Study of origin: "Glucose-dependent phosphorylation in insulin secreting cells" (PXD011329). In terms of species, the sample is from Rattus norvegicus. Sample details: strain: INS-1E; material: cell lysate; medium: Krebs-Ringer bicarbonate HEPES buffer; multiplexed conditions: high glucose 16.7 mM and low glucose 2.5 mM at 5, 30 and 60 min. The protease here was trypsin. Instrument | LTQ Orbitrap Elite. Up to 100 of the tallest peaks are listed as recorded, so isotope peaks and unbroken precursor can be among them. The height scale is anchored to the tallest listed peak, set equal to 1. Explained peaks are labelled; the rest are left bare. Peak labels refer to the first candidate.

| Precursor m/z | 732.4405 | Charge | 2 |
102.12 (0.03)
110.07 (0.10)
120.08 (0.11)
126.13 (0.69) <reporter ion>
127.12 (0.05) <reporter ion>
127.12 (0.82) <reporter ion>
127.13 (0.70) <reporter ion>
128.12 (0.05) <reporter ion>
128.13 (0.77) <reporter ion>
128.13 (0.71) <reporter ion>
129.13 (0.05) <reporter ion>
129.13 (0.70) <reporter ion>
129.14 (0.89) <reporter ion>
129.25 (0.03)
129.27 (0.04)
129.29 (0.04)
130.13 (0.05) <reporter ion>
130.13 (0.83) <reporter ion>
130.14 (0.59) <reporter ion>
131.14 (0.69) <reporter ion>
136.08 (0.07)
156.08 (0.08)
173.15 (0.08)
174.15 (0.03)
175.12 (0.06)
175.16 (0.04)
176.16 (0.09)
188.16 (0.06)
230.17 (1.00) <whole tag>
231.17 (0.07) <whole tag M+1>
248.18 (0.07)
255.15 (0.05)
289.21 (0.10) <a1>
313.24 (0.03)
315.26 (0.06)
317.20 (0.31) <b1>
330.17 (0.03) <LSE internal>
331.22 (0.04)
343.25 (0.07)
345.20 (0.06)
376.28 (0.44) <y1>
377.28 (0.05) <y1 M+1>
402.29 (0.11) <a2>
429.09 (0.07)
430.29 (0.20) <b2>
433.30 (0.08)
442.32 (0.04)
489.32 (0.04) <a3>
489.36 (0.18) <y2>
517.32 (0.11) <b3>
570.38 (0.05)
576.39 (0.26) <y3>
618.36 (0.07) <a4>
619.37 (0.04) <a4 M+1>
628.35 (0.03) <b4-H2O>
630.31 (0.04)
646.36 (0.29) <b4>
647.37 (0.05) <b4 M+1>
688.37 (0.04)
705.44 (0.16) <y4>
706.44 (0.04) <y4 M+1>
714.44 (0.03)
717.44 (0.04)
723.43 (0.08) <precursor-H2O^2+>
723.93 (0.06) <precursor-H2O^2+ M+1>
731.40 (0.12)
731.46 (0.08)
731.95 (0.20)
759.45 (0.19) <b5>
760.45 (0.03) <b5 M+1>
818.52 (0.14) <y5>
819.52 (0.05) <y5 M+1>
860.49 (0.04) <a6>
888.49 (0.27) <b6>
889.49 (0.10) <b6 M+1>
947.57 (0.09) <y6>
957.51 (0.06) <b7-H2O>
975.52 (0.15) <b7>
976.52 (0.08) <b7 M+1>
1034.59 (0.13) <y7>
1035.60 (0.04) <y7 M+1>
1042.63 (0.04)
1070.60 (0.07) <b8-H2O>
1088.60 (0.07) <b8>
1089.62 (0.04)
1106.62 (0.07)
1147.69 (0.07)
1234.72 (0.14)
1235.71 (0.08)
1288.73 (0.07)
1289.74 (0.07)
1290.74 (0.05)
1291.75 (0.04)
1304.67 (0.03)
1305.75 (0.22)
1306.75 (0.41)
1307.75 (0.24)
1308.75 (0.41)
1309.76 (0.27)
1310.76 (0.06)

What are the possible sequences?
(tmt)-SLSELESLK(tmt) (0.99)

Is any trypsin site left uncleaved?
Missed sites: 0.

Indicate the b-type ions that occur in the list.
b1, b2, b3, b4, b5, b6, b7 and b8.